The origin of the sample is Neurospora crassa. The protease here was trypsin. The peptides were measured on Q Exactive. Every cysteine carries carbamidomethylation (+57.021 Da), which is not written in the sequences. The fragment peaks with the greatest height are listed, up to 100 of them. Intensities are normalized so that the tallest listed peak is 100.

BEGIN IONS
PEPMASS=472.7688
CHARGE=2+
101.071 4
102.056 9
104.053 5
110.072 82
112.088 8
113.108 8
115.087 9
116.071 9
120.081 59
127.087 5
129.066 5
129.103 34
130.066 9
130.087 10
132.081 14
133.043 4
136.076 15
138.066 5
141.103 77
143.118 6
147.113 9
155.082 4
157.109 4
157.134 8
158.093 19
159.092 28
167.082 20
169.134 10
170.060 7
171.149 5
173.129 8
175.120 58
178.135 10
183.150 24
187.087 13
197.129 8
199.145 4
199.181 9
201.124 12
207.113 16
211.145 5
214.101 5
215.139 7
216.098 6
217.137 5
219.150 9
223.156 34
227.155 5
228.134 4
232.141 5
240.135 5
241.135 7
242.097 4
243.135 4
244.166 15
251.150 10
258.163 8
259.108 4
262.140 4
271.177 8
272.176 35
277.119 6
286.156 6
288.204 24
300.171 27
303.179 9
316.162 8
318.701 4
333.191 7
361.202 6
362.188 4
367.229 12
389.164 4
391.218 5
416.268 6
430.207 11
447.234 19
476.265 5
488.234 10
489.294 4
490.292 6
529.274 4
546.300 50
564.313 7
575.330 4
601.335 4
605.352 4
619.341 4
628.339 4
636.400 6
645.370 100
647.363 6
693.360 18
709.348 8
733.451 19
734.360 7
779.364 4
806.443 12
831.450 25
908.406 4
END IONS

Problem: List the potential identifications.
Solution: IWVVNTGR
Probability correct: 99%

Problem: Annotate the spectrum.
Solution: y1 = 175.120; y2 = 232.141; y3 = 333.191; y4 = 447.234; y5 = 546.300; y6 = 645.370; y7 = 831.450; b2 = 300.171; y1-H2O = 157.109; y1-NH3 = 158.093; y3-NH3 = 316.162; y4-NH3 = 430.207; y5-NH3 = 529.274; y6-NH3 = 628.339; a2 = 272.176; immonium R-NH3 = 112.088; immonium W = 159.092